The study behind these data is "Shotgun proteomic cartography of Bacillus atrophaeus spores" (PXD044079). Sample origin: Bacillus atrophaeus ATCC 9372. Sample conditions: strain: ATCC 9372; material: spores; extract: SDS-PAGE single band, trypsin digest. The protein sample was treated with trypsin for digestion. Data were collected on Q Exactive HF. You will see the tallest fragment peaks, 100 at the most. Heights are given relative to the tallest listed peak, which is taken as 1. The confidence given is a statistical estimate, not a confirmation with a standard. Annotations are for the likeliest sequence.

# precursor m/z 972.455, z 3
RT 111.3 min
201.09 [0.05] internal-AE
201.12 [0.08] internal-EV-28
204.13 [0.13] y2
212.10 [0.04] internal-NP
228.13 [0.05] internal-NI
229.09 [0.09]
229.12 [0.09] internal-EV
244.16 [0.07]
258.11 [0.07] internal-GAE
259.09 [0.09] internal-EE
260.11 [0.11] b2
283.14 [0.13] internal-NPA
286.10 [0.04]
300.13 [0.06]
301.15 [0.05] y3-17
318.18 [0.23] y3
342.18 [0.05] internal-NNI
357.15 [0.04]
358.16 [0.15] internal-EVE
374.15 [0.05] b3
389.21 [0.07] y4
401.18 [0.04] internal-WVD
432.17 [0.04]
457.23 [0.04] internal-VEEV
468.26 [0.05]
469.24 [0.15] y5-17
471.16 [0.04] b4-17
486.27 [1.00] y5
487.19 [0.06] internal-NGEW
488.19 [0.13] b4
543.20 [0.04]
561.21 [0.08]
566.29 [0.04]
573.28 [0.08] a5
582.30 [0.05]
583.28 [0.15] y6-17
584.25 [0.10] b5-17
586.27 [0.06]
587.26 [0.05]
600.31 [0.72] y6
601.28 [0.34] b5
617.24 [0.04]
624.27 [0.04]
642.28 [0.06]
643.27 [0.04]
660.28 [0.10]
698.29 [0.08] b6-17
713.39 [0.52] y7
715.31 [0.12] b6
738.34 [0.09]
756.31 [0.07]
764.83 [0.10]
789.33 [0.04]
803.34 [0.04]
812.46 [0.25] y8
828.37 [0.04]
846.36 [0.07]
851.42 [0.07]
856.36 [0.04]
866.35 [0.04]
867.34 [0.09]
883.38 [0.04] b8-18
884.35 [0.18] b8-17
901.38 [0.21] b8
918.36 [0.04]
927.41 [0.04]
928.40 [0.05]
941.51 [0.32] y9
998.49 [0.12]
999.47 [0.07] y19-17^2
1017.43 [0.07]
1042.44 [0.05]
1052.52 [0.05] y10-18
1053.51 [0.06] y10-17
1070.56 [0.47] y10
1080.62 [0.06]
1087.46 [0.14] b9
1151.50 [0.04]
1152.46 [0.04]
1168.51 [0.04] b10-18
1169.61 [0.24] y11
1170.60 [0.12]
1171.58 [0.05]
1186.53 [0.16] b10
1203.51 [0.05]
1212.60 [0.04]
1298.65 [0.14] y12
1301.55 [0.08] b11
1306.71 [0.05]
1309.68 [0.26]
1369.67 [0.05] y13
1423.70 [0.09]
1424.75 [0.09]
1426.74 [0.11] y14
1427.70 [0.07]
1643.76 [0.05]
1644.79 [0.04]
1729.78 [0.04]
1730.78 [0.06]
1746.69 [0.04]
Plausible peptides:
#1 MQNNINGEWVDSTGAEVEEVINPANGK, 99%
PTMs: none
Monoisotopic mass: 2914.3403 Da
Intensity explained: 70%
Protein: Malonate-semialdehyde dehydrogenase (iolA, A0ABN3Z6U2)
Residues: 9-35
Organism: Bacillus atrophaeus
Neutral mass: 2914.343 Da
Probably mixed in: NNAGYNPTLFLGDFTGNK/2 at m/z 971.97, with b2 (229.09), b3 (300.13), b4 (357.15), y5 (566.29), y7 (738.34), y9 (998.49), y12 (1309.68)